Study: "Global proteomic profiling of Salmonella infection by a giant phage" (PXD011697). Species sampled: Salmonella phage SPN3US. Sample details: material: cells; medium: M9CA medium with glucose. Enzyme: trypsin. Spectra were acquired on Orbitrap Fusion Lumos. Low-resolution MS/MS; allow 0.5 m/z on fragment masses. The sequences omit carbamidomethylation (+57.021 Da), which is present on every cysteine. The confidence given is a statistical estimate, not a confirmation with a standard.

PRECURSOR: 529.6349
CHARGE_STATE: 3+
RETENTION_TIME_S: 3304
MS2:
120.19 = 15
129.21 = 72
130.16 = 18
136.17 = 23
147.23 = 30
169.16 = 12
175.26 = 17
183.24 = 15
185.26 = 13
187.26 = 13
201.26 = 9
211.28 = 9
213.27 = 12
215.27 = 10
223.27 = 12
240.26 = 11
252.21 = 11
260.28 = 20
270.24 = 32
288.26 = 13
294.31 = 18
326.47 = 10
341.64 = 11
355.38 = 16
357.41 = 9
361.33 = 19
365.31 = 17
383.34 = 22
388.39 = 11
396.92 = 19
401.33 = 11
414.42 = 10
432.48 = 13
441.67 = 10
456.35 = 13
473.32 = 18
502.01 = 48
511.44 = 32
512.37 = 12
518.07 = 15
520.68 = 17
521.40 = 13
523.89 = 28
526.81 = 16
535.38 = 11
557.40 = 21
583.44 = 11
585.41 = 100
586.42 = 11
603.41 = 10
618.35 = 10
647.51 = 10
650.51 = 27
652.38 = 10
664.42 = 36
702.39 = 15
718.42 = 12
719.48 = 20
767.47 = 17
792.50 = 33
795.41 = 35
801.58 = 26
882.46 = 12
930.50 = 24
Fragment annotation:
- y1, 147.23
- y2, 294.31
- y4, 535.38
- y5, 664.42
- y6, 792.50
- y6++, 396.92
- y8++, 502.01
- b3, 355.38
- b4, 456.35
- b5, 585.41
- b7, 795.41
- b9++, 526.81
- b10++, 583.44
- b11++, 647.51
- a1 or y1-H2O, 129.21
- a5 or y9-H2O++, 557.40
- precursor-H2O+++, 523.89
- imm. F, 120.19
- b5 isotope, 586.42
Likeliest peptide: RPTTEPLKEIQFK
Chance of being right: 0.99
Mods: none
Monoisotopic mass: 1585.8828 Da
Backbone bonds with an ion: 9 of 12
Measured neutral mass: 1585.883 Da
Order not shown by the fragments: R1-T3, P6-L7